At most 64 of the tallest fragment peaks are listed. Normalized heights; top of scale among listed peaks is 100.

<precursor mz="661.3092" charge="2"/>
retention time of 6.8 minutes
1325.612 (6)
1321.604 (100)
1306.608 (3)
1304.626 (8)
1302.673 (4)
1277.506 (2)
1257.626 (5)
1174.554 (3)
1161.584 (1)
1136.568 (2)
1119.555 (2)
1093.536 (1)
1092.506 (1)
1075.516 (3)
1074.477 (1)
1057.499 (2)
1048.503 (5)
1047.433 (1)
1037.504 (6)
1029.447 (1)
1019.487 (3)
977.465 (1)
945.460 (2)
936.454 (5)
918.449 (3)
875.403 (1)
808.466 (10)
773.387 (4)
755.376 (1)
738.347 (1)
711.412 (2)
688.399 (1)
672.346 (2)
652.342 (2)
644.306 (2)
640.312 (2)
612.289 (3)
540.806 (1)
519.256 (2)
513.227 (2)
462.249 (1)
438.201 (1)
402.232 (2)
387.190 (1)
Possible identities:
1. C[+57.0215]IAC[+57.0215]ESAKPGTK (0.90)
PTMs: carbamidomethylation on C1 and carbamidomethylation on C4 | Formula: C53H92N16O19S2 | Theoretical neutral mass: 1320.6166 Da | Precursor mass error: -9.6 ppm | Backbone bonds with an ion: 5 of 11 | Protein: Nuclear pore complex protein Nup153 (Nup153, E9Q3G8) | Position in protein: 862-873 | Protein's organism: Mus musculus | Residues whose order the peaks leave open: C4-E5, S6-K8, P9-K12
Interpreted peaks: 1048.503: y10, 402.232: y4, 977.465: y9, 688.399: y7, 1161.584: y11

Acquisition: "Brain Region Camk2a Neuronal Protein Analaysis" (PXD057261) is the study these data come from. The sample material stems from Mus musculus. Camk2a+ excitatory neurons in mice were labelled in vivo with a cell-type-specific BONCAT tool (mutant PheRS expressed under Camk2a-Cre), brain regions were dissected, and labelled nascent proteins were enriched and analysed by LC-MS. These runs compare cortex from a BONCAT transgenic mouse with a wild-type background control to identify labelled neuronal proteins. The sample: extract: BONCAT-labelled protein enrichment (DBCO beads). Cleaved with trypsin. Note that the instrument was timsTOF Pro.